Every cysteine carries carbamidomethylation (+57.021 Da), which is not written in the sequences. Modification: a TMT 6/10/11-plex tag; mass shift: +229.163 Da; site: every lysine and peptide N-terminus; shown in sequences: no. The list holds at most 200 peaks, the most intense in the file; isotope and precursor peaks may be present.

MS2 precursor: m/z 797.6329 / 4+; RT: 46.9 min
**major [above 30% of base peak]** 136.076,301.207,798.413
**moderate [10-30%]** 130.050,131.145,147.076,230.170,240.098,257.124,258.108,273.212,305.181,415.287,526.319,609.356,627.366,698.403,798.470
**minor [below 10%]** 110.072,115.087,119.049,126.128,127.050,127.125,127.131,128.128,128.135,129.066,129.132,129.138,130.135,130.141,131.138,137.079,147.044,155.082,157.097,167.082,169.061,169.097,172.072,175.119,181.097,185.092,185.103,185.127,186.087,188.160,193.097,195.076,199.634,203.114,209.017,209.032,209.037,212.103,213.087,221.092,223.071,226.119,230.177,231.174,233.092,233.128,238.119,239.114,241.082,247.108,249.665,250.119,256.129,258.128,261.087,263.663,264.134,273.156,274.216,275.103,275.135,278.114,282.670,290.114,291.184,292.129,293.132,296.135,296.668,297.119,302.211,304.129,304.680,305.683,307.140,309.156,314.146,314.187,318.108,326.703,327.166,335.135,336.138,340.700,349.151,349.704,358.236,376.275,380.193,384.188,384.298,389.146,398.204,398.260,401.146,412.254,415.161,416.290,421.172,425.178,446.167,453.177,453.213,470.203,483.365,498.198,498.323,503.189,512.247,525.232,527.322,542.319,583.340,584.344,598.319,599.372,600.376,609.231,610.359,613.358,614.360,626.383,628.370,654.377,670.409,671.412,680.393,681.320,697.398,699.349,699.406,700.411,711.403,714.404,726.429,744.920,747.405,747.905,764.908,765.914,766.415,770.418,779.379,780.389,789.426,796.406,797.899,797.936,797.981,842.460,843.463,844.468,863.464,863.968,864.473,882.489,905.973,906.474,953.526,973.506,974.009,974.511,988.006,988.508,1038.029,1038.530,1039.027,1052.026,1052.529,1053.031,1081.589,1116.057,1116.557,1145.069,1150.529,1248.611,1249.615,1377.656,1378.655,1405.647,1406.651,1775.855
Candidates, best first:
#1 APQTAPSAQQQRPYGYEQGQYGNYQQ [0.90]
PTMs: only the fixed ones | Molecular formula: C136[13C]4H204N39[15N]O46 | Precursor mass error: +2.1 ppm | From protein: Calcium-responsive transactivator (SS18L1, O75177) | Organism: Homo sapiens | Neutral mass: 3186.502 Da
Fragment annotation:
reporter ion	126.13
reporter ion	127.13
reporter ion	127.13
reporter ion	128.13
reporter ion	128.14
y1-H2O	129.07
reporter ion	129.13
reporter ion	129.14
reporter ion	130.14
reporter ion	130.14
reporter ion	131.14
reporter ion	131.15
imm Y	136.08
imm Y 13C	137.08
y1	147.08
internal PS-CO	157.10
internal PS-H2O	167.08
internal AP	169.10
internal GN	172.07
internal PS	185.09
internal QG	186.09
internal YG-CO	193.10
internal YG	221.09
internal PQ	226.12
cleaved tag	230.17
cleaved tag 13C	231.17
internal APS-H2O	238.12
internal NY-CO	250.12
internal APS	256.13
y2-H2O	257.12
y2-NH3	258.11
y2-H2O 13C	258.13
internal QY-CO	264.13
a1	273.21
a1 13C	274.22
y2	275.14
internal NY	278.11
internal QY	292.13
internal QY 13C	293.13
b1	301.21
b1 13C	302.21
internal PQT-H2O	309.16
internal QGQ	314.15
internal PQT	327.17
internal YGN	335.14
internal YGN 13C	336.14
internal GQY	349.15
internal PSAQ	384.19
internal PQTA	398.20
b2	398.26
y3-NH3	421.17
internal YGNY	498.20
a3	498.32
internal PSAQQ	512.25
b3	526.32
b3 13C	527.32
a4	599.37
a4 13C	600.38
b4-H2O	609.36
b4-H2O 13C	610.36
b4	627.37
b4 13C	628.37
a5	670.41
a5 13C	671.41
b5-H2O	680.39
b5	698.40
b5 13C	699.41
b5 13C2	700.41
b12^2	747.41
b12^2 13C	747.91
b7	882.49
b15^2	905.97
b15^2 13C	906.47
b8	953.53
b17^2	1052.03
b17^2 13C	1052.53
b17^2 13C2	1053.03
b9	1081.59
b18^2	1116.06
b18^2 13C	1116.56

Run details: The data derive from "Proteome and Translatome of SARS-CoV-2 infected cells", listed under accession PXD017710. Taxonomy: Homo sapiens. Experimental condition: run type: fraction series; material: cells; fraction: 2. Digestion: trypsin. Fragmentation by HCD; spectra measured on Q Exactive HF.